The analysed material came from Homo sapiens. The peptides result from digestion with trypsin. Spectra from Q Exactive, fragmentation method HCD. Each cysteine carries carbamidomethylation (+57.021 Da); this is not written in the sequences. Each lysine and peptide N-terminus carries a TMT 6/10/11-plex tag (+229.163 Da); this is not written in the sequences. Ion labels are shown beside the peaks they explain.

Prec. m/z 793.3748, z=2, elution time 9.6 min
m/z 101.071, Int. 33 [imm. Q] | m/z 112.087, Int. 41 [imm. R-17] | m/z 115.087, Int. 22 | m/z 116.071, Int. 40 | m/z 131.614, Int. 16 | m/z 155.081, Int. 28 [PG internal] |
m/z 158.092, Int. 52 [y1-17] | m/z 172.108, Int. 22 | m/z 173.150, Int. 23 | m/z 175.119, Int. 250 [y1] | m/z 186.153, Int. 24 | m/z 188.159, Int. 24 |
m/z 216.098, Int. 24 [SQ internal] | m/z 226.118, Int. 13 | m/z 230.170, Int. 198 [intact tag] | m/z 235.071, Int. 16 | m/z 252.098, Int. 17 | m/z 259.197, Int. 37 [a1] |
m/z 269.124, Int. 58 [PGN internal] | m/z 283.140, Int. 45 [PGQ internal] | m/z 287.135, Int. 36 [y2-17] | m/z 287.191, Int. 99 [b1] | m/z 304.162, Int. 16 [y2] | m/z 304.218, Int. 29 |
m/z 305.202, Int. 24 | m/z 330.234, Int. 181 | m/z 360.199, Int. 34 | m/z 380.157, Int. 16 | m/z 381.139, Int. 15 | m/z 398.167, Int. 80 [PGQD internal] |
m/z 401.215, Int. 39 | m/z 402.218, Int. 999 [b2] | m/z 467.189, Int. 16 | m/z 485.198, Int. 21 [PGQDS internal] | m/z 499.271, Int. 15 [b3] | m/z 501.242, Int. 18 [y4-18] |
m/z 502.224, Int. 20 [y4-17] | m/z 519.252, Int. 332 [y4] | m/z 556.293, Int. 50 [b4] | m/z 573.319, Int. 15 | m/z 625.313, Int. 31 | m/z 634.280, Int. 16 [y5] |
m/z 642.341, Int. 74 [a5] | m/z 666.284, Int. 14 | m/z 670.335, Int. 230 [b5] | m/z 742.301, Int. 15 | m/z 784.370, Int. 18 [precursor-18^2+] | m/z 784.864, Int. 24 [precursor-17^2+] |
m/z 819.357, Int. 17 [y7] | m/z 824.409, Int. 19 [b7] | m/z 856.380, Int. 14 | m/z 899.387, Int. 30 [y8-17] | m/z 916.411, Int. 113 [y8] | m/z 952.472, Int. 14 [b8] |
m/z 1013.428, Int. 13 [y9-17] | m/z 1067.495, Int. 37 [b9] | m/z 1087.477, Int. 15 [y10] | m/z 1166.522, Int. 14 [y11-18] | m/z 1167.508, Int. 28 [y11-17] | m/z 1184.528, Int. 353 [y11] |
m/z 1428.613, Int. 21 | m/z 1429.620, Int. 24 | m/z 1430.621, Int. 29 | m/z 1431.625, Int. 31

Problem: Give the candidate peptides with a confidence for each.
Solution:
* GDPGNPGQDSQER	high, 99%

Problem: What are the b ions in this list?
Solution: b1, b2, b3, b4, b5, b7, b8 and b9.